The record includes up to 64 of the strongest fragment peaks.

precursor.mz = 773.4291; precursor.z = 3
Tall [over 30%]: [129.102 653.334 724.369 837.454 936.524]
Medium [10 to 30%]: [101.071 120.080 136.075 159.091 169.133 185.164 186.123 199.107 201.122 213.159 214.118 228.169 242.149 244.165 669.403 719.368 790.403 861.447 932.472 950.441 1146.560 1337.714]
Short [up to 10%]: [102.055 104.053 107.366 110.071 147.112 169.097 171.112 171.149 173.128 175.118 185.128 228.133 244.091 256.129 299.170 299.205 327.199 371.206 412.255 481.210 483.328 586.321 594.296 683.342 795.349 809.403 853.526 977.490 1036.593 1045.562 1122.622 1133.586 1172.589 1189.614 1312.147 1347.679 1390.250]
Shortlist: {"VKAALWALQGGTSVVIANGTHPK": "fairly high, 90%"}
Monoisotopic mass: 2317.2906 Da
Error: -10.9 ppm
Bonds covered: 13 of 22
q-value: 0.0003
Protein: Delta-1-pyrroline-5-carboxylate synthase (ALDH18A1, P54886)
Organism: Homo sapiens
Residues whose order the peaks leave open: V1-K2, A4-L5, A7-L8, G10-T12, S13-V14, N18-H21
Peaks accounted for: 101.071 [immonium Q]; 110.071 [immonium H]; 129.102 [y1-H2O]; 147.112 [y1]; 159.091 [immonium W]; 228.169 [b2]; 244.165 [y2]; 299.170 [int(LQG)]; 299.205 [b3]; 371.206 [int(ALW)]; 483.328 [b5]; 653.334 [y6]; 669.403 [b6]; 724.369 [y7]; 837.454 [y8]; 853.526 [b8]; 936.524 [y9]; 1122.622 [y11]; 1337.714 [y14]

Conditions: This one is from Homo sapiens. Sample conditions: strain: HEK293T; material: cells, streptavidin pull-down of biotinylated proteins; treatment: biotin; dose: 500 µM biotin; time: 3 h biotin labelling; medium: DMEM with 10% fetal bovine serum. Digestion enzyme: trypsin. Precursors were fragmented using HCD; instrument: LTQ Orbitrap Velos.